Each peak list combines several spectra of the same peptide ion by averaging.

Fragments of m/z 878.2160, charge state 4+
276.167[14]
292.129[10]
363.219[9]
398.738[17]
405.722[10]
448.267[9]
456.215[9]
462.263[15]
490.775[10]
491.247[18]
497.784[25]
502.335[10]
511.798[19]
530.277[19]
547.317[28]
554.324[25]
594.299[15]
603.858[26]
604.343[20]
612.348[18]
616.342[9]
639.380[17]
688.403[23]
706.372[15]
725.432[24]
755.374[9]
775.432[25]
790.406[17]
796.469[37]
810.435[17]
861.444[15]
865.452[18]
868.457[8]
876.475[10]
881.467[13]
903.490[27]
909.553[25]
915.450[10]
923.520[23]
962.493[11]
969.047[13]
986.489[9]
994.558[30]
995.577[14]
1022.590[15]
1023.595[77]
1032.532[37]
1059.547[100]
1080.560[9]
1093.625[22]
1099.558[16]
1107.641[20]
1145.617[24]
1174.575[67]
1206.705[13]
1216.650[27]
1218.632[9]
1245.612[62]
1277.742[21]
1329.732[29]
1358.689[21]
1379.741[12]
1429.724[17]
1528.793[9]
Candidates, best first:
#1 RAEIAAIALNPQMPDFNNTILALEQSGELLTR, probable, 90%
Modified residues: none; Chemical formula: C153H253N43O49S; Calculated monoisotopic mass: 3508.8348 Da; Share of listed intensity explained: 34%; Backbone bonds with an ion: 15 of 31; From protein: Dipeptidyl carboxypeptidase (dcp, P24171); Location: 40-71
Fragment assignments:
* 1023.595 = b10+
* 1032.532 = y9+
* 796.469 = b8+
* 1329.732 = y12+
* 903.490 = y8+
* 1216.650 = y11+
* 775.432 = y7+
* 909.553 = b9+
* 1145.617 = y10+
* 725.432 = b7+
* 688.403 = y6+
* 612.348 = b6+
* 398.738 = b8++
* 861.444 = b16-NH3++
* 276.167 = y2+
* 1379.741 = b13+
* 502.335 = y4+
* 616.342 = b12-NH3++
* 363.219 = b7++

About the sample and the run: The sample is from Escherichia coli. Fragmentation used: HCD.